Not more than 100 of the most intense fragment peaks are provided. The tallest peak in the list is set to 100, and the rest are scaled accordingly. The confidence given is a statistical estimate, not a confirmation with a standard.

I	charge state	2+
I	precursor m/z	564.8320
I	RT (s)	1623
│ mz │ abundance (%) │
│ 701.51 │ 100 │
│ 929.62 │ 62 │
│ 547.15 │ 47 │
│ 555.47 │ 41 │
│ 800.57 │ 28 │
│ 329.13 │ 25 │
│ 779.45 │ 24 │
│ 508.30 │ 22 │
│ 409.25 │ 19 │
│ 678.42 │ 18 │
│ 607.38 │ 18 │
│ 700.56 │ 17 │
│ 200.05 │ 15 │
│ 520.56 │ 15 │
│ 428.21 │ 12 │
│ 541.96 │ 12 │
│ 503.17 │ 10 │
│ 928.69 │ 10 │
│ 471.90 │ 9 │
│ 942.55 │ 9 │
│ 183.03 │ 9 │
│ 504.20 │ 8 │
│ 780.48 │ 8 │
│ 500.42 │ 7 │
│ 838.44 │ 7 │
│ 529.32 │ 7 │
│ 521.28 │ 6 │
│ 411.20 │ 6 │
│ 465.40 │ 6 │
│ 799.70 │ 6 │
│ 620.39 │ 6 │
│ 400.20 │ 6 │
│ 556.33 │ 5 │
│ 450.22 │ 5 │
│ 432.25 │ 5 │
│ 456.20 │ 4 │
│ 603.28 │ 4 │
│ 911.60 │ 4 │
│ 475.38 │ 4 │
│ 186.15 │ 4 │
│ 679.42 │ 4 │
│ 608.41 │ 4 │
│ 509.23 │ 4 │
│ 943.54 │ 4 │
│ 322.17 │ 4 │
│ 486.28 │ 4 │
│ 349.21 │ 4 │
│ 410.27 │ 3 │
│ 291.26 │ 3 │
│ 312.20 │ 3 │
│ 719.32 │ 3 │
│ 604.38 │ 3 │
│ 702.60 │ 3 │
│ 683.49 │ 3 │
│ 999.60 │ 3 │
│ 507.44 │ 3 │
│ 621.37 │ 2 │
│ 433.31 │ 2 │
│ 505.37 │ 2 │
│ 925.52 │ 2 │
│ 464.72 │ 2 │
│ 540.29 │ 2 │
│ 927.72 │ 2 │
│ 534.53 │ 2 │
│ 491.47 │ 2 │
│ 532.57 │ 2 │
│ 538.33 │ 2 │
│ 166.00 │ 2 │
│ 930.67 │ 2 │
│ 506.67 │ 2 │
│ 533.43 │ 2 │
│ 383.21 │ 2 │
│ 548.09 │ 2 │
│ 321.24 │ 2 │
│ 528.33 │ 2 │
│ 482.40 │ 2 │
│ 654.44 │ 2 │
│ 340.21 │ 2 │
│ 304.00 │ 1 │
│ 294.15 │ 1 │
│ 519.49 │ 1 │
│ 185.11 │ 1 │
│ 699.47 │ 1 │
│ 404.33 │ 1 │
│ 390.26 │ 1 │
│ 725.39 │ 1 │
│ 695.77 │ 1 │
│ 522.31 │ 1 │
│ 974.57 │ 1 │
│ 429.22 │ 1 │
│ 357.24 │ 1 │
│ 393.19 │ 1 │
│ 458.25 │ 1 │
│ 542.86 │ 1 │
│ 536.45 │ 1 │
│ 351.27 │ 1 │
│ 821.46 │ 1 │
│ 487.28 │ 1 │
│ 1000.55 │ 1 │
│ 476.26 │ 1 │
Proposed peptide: AQEVPEAIK[Label:13C(6)15N(2)]K[Label:13C(6)15N(2)]
Certainty: confident, 99%
PTMs: a heavy SILAC label on K9 and a heavy SILAC label on K10
Chemical formula: C37[13C]12H85N9[15N]4O16
Calculated mass: 1127.6521 Da
Precursor error: -2.4 ppm
Cleavages seen: 6 of 9
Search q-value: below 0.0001
From protein: Small ribosomal subunit protein uS5 (rpsE, A6QJ75)
Residues: 53-62
Taxon: Staphylococcus aureus
What each peak is: 291.26 y2 | 475.38 y4 | 701.51 y6 | 800.57 y7 | 929.62 y8 | 465.40 y8^2 | 529.32 y9^2 | 200.05 b2 | 329.13 b3 | 428.21 b4 | 838.44 b8 | 683.49 y6-H2O | 911.60 y8-H2O | 520.56 y9-H2O^2 | 183.03 b2-NH3 | 312.20 b3-NH3 | 411.20 b4-NH3 | 508.30 b5-NH3 | 400.20 a4 | 555.47 parent-H2O^2 | 429.22 b4 M+1 | 476.26 y4 M+1 | 509.23 b5-NH3 M+1 | 702.60 y6 M+1 | 930.67 y8 M+1

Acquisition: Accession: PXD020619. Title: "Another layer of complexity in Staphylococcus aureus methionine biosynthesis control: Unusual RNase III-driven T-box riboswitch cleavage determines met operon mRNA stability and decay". The biological material was derived from Staphylococcus aureus subsp. aureus str. Newman. The proteins had been digested by trypsin. Precursors were fragmented using CID. The fragment scans are low resolution (about ±0.5 m/z).